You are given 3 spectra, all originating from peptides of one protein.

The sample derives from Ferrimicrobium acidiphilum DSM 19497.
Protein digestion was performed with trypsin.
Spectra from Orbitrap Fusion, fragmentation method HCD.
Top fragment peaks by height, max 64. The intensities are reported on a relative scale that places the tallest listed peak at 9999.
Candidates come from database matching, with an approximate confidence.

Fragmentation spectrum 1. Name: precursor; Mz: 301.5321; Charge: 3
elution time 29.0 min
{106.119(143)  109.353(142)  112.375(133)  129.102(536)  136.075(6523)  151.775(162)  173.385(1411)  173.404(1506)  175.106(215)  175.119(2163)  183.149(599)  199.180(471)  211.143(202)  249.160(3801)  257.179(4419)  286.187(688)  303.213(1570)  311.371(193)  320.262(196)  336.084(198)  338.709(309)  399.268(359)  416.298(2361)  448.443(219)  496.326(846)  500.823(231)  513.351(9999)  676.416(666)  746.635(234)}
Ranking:
- ILYPLKR (prob. 99%)
Marked peaks: 175.12 y1 +R | 303.21 y2 +K | 416.30 y3 +L | 513.35 y4 +P | 257.18 y4²⁺ | 676.42 y5 +Y | 338.71 y5²⁺ | 286.19 y2-NH3 | 399.27 y3-NH3 | 496.33 y4-NH3 | 199.18 a2 | 183.15 internal PL-CO | 211.14 internal PL | 136.08 imm(Y)

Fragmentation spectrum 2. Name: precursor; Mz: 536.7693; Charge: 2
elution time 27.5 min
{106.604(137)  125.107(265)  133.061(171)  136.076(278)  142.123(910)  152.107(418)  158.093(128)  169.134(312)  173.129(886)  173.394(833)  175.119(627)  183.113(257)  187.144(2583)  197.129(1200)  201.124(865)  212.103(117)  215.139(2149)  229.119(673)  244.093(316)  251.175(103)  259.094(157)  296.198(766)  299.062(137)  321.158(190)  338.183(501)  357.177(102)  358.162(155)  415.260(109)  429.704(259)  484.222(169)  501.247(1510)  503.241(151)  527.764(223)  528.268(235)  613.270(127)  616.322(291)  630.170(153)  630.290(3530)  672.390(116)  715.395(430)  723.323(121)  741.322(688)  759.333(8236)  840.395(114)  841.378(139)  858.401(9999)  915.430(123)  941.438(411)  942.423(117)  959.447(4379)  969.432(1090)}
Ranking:
- LTVEEYYR (prob. 99%)
Marked peaks: 175.12 y1 +R | 338.18 y2 +Y | 501.25 y3 +Y | 630.29 y4 +E | 759.33 y5 +E | 858.40 y6 +V | 429.70 y6²⁺ | 959.45 y7 +T | 215.14 b2 +LT | 158.09 y1-NH3 | 321.16 y2-NH3 | 484.22 y3-NH3 | 741.32 y5-H2O | 840.40 y6-H2O | 841.38 y6-NH3 | 941.44 y7-H2O | 942.42 y7-NH3 | 197.13 b2-H2O | 296.20 b3-H2O | 187.14 a2 | 527.76 parent-H2O²⁺ | 173.13 internal TV-CO | 183.11 internal TV-H2O | 201.12 internal TV | 229.12 internal VE | 259.09 internal EE | 358.16 internal VEE | 136.08 imm(Y) | 528.27 parent-H2O²⁺ 13C
Further peaks fit a co-eluting peptide: DGAIVLAC[Carbamidomethyl]PR [z=2] - 244.09 b3 | 357.18 b4 | 503.24 y4 | 616.32 y5 | 715.40 y6

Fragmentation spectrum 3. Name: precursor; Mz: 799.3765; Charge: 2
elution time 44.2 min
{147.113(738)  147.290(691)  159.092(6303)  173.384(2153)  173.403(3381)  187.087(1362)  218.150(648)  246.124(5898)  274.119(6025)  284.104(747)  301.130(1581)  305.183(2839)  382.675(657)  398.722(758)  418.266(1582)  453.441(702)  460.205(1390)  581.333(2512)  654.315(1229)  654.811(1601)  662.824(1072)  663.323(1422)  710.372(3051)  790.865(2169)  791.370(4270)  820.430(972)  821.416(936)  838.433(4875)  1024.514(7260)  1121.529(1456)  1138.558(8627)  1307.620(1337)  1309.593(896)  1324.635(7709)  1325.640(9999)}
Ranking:
- SWWNWQEYLSAK (prob. 99%)
Marked peaks: 147.11 y1 +K | 218.15 y2 +A | 305.18 y3 +S | 418.27 y4 +L | 581.33 y5 +Y | 710.37 y6 +E | 838.43 y7 +Q | 1024.51 y8 +W | 1138.56 y9 +N | 1324.64 y10 +W | 662.82 y10²⁺ | 274.12 b2 +SW | 820.43 y7-H2O | 1121.53 y9-NH3 | 1307.62 y10-NH3 | 654.32 y10-NH3²⁺ | 246.12 a2 | 790.87 parent-NH3²⁺ | 301.13 internal WN | 159.09 imm(W) | 654.81 y10-NH3²⁺ 13C | 663.32 y10²⁺ 13C | 1325.64 y10 13C

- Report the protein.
  Dimethyl sulfoxide reductase DmsA (dmsA, A0A0D8FXE4).

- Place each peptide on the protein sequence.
  ILYPLKR (122-128), SWWNWQEYLSAK (303-314), LTVEEYYR (595-602).

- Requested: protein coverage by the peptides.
  The peptides include 27 of the 967 residues of the protein (3%).